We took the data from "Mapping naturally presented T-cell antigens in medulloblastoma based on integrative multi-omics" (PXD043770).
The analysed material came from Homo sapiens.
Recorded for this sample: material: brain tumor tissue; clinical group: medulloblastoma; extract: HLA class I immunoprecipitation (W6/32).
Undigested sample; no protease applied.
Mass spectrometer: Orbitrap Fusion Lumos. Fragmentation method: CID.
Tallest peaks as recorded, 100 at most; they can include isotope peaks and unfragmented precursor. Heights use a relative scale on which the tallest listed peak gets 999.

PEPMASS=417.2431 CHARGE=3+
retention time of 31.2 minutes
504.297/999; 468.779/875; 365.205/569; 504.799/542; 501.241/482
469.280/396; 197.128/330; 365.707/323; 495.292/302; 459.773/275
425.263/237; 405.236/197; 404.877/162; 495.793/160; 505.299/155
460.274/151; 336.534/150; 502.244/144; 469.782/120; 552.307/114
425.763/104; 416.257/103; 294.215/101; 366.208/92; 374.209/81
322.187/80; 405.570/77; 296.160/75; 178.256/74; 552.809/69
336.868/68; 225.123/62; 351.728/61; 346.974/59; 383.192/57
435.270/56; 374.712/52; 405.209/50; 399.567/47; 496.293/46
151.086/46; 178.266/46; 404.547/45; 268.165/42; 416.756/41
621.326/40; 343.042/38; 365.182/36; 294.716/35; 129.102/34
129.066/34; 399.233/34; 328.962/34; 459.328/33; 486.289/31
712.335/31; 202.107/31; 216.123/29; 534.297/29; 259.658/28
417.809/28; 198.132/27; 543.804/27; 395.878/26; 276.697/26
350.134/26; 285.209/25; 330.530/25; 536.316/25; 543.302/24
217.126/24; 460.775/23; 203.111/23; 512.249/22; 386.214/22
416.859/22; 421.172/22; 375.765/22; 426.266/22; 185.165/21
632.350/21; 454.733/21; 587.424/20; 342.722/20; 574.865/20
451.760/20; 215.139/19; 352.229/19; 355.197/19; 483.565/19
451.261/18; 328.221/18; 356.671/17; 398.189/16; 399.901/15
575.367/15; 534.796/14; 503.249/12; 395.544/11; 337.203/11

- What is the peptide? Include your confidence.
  {"EIASFDKAKLK": "99%"}

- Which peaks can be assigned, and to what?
  y4	459.328
y5	587.424
y5^2	294.215
y6^2	351.728
y7^2	425.263
y8^2	468.779
y9^2	504.297
y9^3	336.534
b10^2	552.307
y1-H2O	129.102
y6-H2O^2	342.722
y8-H2O^2	459.773
y9-H2O^2	495.292
b2-H2O	225.123
b3-H2O	296.160
b4-H2O	383.192
b10-H2O^2	543.302
a2	215.139
int(SFD)	350.134
int(ASFD)	421.172
y5^2 13C	294.716
y9^3 13C	336.868
y9^3 13C2	337.203
y6^2 13C	352.229
y7^2 13C	425.763
y7^2 13C2	426.266
y8-H2O^2 13C	460.274
y8-H2O^2 13C2	460.775
y8^2 13C	469.280
y8^2 13C2	469.782
y9-H2O^2 13C	495.793
y9-H2O^2 13C2	496.293
y9^2 13C	504.799
y9^2 13C2	505.299
b10-H2O^2 13C	543.804
b10^2 13C	552.809